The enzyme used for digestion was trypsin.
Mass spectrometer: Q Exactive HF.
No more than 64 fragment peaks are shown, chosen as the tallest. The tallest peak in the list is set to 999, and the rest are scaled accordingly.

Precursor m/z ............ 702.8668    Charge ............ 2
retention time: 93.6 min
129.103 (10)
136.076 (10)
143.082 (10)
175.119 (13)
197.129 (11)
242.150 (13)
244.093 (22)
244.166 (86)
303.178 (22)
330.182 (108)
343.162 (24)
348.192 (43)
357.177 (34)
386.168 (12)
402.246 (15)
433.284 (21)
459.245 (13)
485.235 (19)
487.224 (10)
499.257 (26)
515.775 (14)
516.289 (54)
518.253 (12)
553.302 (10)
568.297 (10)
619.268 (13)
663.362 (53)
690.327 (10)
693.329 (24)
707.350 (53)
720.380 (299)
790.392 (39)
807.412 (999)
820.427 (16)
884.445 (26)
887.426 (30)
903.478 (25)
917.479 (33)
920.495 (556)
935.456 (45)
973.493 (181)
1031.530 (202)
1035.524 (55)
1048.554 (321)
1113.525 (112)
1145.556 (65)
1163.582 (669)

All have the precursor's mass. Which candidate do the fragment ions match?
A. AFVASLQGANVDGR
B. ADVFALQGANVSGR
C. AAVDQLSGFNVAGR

C

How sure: 0.99
Peak annotations: 143.08 (b(2)), 175.12 (y(1)), 242.15 (b(3)), 244.09 (int(DQ)), 303.18 (y(3)), 343.16 (int(VDQ)), 357.18 (b(4)), 402.25 (y(4)), 485.24 (b(5)), 515.78 (y(10)-H2O++), 516.29 (y(5)), 663.36 (y(6)), 720.38 (y(7)), 790.39 (y(8)-NH3), 807.41 (y(8)), 920.50 (y(9)), 1031.53 (y(10)-NH3), 1048.55 (y(10)), 1163.58 (y(11))